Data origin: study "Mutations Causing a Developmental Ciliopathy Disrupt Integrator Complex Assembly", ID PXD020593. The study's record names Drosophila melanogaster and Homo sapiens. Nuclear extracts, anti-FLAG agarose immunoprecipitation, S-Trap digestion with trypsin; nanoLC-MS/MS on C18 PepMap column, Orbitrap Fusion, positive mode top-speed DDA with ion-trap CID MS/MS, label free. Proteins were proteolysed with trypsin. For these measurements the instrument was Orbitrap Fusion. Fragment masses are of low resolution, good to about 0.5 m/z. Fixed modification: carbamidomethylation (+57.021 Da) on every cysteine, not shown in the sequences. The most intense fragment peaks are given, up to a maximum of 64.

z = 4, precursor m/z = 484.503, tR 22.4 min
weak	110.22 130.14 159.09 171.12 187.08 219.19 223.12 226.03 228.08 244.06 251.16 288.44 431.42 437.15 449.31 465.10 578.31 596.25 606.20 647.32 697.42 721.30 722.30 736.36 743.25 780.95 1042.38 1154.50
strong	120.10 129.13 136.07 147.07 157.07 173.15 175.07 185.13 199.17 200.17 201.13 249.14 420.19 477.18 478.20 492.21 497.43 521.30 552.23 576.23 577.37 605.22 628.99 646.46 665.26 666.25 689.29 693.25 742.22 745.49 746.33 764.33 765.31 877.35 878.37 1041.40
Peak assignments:
y1 +R	175.07
y3 +WM	492.21
y4 +I	605.22
y5 +H	742.22
y8 +GLE	1041.40
y8 2+	521.30
y9 +L	1154.50
y10 2+ +H	646.46
y10 3+	431.42
y11 3+ +T	465.10
y12 2+ +P	745.49
y12 3+	497.43
y13 2+ +A	780.95
b14 2+	722.30
y1-H2O	157.07
y12-H2O 2+	736.36
a2	173.15
imm. H	110.22
imm. W	159.09
y5 M+1	743.25
y8 M+1	1042.38
Rank 1: LSSSAPTHLGLEHIWMR (almost certain)
Mods: none; Elemental formula: C86H135N25O24S; Cleavages seen: 10 of 16; Taxon: Drosophila melanogaster; Neutral mass: 1933.983 Da; Residues whose order the peaks leave open: L1-S4, G10-E12, W15-M16